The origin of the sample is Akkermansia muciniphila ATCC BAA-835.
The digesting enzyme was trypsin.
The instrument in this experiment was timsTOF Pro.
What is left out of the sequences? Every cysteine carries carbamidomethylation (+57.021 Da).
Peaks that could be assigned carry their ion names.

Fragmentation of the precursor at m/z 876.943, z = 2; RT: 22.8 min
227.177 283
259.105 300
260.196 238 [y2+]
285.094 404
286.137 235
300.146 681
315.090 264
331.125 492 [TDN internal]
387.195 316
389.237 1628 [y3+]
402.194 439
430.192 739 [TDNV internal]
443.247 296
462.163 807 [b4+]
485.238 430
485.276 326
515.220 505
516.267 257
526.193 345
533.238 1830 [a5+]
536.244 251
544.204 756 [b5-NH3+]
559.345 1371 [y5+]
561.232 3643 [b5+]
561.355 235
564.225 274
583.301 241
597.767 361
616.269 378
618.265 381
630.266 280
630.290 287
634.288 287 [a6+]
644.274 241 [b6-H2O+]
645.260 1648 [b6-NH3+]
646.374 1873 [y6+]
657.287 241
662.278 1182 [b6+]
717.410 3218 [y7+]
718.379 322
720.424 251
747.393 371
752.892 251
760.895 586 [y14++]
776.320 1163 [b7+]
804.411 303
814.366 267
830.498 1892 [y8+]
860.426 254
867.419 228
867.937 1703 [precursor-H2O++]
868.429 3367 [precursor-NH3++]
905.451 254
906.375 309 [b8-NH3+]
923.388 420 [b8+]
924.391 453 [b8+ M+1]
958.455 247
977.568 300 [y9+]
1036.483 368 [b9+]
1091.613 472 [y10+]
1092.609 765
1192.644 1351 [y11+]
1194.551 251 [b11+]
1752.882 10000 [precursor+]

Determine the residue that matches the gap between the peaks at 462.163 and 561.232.
The peaks are 99.069 apart, matching valine (V) with residue mass 99.068.

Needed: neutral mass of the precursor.
From (m/z − 1.00728) × 2 we get 1751.871 Da.

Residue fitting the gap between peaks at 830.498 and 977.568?
The distance between the peaks is 147.070, which fits the residue mass of phenylalanine (F), 147.068.

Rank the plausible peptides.
MTDNVTNFLASGIEIK
Confidence: 99%
Next best: nothing close

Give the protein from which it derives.
Polymer-forming cytoskeletal protein (Amuc_1317, B2URQ6), residues 1 to 16.

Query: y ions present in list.
y2, y3, y5, y6, y7, y8, y9, y10, y11 and y14.

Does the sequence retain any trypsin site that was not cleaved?
No, none.